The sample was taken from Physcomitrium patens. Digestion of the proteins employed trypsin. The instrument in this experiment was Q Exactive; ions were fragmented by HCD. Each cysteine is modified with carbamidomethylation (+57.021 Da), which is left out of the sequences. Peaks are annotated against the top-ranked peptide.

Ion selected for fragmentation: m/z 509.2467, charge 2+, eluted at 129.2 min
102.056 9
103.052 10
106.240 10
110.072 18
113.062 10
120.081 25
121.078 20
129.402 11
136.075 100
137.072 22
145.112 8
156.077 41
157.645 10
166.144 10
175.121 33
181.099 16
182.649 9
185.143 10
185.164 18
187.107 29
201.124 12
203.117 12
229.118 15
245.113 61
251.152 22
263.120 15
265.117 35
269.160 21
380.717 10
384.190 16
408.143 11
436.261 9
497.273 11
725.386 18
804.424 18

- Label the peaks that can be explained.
  156.077 y1 +H
269.160 y2 +L
384.190 y3 +D
497.273 y4 +I
725.386 y6 +DI
408.143 b3 +YED
251.152 y2-H2O
265.117 a2
102.056 immonium E
110.072 immonium H
136.075 immonium Y

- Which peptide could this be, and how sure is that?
  YEDIIDLH (0.99)

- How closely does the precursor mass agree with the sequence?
  The m/z should be 509.2480 in theory, so the error is -2.6 ppm.

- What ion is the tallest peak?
  The peak at m/z 136.075 is the ion immonium Y, which here means the immonium ion of tyrosine.

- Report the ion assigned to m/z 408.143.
  The m/z 408.143 peak is b3, meaning the first 3 residues (YED), charge 1+.